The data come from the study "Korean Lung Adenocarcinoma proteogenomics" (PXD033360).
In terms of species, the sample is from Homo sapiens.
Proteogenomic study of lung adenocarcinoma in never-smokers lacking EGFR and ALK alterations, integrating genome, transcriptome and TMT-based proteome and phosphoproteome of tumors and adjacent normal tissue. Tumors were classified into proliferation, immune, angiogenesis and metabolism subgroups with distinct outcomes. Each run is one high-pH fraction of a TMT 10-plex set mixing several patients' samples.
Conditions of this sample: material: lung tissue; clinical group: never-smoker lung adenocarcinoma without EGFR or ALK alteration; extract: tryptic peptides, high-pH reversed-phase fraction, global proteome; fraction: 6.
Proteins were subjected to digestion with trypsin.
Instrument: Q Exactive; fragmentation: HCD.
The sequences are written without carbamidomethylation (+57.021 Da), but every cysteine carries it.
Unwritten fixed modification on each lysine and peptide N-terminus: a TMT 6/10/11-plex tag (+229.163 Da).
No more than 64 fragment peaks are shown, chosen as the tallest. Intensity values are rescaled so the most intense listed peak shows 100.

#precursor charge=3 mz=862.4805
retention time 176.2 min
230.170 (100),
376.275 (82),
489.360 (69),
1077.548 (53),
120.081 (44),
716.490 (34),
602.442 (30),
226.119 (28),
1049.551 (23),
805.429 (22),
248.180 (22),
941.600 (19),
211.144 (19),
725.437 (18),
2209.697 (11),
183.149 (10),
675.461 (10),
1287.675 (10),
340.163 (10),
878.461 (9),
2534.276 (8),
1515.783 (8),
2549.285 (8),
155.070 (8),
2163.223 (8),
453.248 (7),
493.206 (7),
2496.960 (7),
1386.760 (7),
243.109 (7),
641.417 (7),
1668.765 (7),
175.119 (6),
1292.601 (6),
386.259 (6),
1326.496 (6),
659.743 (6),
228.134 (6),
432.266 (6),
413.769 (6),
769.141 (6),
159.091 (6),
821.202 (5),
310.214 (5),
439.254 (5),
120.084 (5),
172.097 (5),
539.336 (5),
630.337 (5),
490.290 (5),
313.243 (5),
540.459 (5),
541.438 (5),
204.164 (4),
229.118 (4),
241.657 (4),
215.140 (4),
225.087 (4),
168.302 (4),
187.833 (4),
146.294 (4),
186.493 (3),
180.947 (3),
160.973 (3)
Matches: not identified
Observed mass: 2584.420 Da